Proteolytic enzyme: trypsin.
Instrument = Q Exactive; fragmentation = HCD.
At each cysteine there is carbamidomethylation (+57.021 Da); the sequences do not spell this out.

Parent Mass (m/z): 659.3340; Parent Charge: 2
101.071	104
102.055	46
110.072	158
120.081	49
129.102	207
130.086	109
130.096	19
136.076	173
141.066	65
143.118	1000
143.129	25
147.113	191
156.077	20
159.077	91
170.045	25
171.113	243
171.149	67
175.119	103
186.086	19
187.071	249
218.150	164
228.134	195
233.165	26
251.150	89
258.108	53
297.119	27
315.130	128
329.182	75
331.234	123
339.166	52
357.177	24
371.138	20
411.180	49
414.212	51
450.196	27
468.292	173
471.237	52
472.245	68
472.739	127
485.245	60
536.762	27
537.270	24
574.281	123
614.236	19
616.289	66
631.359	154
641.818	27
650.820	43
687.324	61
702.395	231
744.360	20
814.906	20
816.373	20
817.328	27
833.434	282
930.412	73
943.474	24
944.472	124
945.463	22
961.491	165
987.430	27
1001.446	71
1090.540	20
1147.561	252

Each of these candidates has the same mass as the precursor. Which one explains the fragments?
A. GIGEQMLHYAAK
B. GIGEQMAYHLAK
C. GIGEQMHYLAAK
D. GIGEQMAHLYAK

B, peptide GIGEQMAYHLAK. A count of matched b and y ions gives 11 for A, 15 for B, 11 for C and 13 for D.

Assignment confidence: 99%
Peaks accounted for:
101.071  Imm-Q
102.055  Imm-E
110.072  Imm-H
129.102  y_1-H2O
130.086  y_1-NH3
136.076  Imm-Y
143.118  a_2
147.113  y_1
159.077  internal-GE-CO
171.113  b_2
187.071  internal-GE
218.150  y_2
228.134  b_3
251.150  internal-HL
258.108  internal-EQ
297.119  internal-GEQ-H2O
315.130  internal-GEQ
329.182  a_4
331.234  y_3
339.166  b_4-H2O
357.177  b_4
414.212  internal-YHL
468.292  y_4
472.739  y_8-NH3++
536.762  y_9-H2O++
574.281  y_10++
631.359  y_5
650.820  precursor-NH3++
702.395  y_6
833.434  y_7
944.472  y_8-NH3
961.491  y_8
987.430  b_9
1090.540  y_9
1147.561  y_10